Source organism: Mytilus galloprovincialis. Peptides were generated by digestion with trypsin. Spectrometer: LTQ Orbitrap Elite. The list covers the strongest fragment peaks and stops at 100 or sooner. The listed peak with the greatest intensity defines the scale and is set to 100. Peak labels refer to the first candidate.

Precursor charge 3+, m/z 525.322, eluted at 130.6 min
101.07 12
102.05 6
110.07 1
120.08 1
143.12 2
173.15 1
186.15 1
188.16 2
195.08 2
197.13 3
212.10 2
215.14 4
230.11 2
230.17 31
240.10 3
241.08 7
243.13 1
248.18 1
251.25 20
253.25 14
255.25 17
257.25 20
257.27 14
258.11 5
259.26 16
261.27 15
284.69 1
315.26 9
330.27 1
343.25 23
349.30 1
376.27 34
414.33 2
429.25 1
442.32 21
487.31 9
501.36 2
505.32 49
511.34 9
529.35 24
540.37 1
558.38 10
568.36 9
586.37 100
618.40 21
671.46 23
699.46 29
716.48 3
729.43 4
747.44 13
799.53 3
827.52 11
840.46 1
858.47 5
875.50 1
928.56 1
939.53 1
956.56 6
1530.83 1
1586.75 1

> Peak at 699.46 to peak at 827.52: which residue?
Observed difference: 128.06. Matching residue: glutamine (Q). Residue mass: 128.06.

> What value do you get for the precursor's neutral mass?
1572.944 Da, the result of (m/z minus 1.00728) times 3.

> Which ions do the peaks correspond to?
376.27 y1
505.32 y2
618.40 y3
747.44 y4
875.50 y5
586.37 b3
699.46 b4
827.52 b5
956.56 b6
487.31 y2-H2O
729.43 y4-H2O
858.47 y5-NH3
429.25 y5-H2O^2
568.36 b3-H2O
284.69 b3-H2O^2
939.53 b6-NH3
558.38 a3
671.46 a4
799.53 a5
928.56 a6
215.14 int. EL-CO
230.11 int. QE-CO
240.10 int. QE-H2O
243.13 int. EL
258.11 int. QE
101.07 imm Q
102.05 imm E
230.17 intact tag

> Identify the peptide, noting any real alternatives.
DK[TMT6plex]ILQELEK[TMT6plex] (99%)

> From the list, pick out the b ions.
b3, b4, b5 and b6.

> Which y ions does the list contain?
y1, y2, y3, y4 and y5.

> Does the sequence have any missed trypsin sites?
Cleavage did not occur after K2; the total is 1.